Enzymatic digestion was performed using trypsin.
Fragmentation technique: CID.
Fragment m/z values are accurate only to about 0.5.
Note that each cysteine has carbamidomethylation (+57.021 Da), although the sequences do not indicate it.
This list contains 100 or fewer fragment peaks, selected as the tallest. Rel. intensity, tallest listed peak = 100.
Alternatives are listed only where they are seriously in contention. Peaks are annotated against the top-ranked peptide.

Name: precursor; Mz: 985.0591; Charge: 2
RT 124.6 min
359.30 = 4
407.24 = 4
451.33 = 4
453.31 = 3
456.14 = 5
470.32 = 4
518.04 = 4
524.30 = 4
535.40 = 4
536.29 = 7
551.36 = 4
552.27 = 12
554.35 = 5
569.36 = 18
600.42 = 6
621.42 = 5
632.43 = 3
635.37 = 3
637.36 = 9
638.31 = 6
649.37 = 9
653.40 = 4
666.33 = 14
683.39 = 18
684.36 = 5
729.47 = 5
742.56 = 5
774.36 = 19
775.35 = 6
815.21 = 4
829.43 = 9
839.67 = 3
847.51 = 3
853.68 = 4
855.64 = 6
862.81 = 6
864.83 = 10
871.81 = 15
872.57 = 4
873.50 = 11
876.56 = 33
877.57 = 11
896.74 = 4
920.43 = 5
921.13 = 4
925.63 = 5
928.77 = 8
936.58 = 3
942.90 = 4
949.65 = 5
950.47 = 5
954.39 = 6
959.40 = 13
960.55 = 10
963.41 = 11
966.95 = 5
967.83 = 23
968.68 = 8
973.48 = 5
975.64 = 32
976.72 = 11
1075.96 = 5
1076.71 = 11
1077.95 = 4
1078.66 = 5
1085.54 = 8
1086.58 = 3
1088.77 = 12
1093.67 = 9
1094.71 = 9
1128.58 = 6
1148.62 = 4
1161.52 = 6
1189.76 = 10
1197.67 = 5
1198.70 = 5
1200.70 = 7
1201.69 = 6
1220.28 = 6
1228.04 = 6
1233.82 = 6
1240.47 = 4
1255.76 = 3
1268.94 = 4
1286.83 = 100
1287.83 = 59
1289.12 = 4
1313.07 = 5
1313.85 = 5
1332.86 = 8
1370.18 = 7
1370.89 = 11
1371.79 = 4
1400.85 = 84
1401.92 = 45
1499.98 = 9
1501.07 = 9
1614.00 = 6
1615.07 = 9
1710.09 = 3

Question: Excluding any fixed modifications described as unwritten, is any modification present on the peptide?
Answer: No, none.

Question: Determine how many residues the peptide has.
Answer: Number of residues: 17.

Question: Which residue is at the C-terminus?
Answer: Lysine (K)

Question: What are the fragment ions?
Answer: [(359.30, "y3+"), (453.31, "b4-NH3+"), (470.32, "b4+"), (551.36, "b5-H2O+"), (552.27, "b5-NH3+"), (569.36, "b5+"), (600.42, "y5+"), (666.33, "b6-NH3+"), (683.39, "b6+"), (684.36, "b6+ 13C"), (729.47, "y6+"), (871.81, "y15++"), (876.56, "y7+"), (877.57, "y7+ 13C"), (928.77, "y16++"), (975.64, "y8+"), (976.72, "y8+ 13C"), (1076.71, "b10-NH3+"), (1088.77, "y9+"), (1093.67, "b10+"), (1189.76, "y10+"), (1286.83, "y11+"), (1287.83, "y11+ 13C"), (1400.85, "y12+"), (1401.92, "y12+ 13C"), (1499.98, "y13+"), (1501.07, "y13+ 13C"), (1614.00, "y14+"), (1710.09, "b15+")]

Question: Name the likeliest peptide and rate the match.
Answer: LNQNVNPTLVFEQIVIK, secure, 99%